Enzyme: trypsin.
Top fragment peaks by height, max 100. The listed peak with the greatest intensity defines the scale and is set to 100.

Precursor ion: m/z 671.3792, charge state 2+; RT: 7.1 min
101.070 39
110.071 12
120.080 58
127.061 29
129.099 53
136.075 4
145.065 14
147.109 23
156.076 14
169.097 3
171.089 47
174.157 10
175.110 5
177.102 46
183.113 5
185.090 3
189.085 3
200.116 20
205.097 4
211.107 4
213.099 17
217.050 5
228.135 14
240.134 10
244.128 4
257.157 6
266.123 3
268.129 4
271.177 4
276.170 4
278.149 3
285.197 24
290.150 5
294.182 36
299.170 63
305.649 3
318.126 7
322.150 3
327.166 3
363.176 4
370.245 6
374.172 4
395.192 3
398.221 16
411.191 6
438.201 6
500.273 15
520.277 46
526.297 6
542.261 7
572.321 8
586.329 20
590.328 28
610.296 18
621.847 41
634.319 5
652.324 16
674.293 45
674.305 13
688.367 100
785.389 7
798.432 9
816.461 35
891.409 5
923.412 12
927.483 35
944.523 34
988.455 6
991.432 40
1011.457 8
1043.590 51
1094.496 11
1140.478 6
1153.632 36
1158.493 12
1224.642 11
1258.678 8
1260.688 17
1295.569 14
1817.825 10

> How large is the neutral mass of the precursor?
Evaluating 2 × (m/z − 1.00728) gives 1340.744 Da.

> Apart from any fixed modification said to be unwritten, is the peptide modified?
Nope.

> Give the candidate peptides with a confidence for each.
VAQVQKPAPEFK [firm]

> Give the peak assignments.
294.182 → y2
520.277 → y4
688.367 → y6
816.461 → y7
944.523 → y8
1043.590 → y9
586.329 → y10^2
621.847 → y11^2
299.170 → b3
526.297 → b5
276.170 → y2-H2O
1153.632 → y10-H2O
271.177 → a3
169.097 → int. PA
228.135 → int. QV
374.172 → int. PEF
395.192 → int. PAPE
542.261 → int. PAPEF
101.070 → immonium Q
120.080 → immonium F

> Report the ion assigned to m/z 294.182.
m/z 294.182 is identified as y2, representing the last 2 residues (FK), charge 1+.

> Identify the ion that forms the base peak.
The identity of the m/z 688.367 peak is y6: the last 6 residues (PAPEFK), charge 1+.

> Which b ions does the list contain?
b3 and b5.

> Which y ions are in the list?
y2, y4, y6, y7, y8, y9, y10 and y11.